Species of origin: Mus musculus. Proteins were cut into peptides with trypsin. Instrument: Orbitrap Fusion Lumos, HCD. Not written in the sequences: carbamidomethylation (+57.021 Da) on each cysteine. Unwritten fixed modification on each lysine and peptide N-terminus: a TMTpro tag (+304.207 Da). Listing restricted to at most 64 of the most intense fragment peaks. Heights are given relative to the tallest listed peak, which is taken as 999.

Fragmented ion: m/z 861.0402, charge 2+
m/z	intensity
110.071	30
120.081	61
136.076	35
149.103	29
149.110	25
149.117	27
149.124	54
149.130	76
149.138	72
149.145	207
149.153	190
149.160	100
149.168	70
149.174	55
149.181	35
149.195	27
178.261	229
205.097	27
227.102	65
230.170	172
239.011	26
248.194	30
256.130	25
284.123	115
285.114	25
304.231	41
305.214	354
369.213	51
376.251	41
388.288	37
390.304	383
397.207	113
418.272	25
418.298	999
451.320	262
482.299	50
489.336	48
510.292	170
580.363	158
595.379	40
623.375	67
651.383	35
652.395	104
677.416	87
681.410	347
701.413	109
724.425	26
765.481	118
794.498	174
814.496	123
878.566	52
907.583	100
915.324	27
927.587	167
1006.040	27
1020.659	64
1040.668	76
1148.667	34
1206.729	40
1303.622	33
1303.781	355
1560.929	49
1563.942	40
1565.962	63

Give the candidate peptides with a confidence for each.
LPGELLITEK, very strong, 99%

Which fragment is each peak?
  284.123 PGE internal
  305.214 intact tag
  390.304 a1
  397.207 PGEL internal
  418.298 b1
  451.320 y1
  510.292 PGELL internal
  580.363 y2
  623.375 PGELLI internal
  652.395 y9^2+
  681.410 y3
  701.413 b4
  794.498 y4
  814.496 b5
  907.583 y5
  927.587 b6
  1020.659 y6
  1040.668 b7
  1206.729 y8
  1303.781 y9

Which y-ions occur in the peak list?
y1, y2, y3, y4, y5, y6, y8 and y9.

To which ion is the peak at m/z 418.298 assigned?
The peak at m/z 418.298 is assigned to b1, which represents the first residue (L), charge 1+.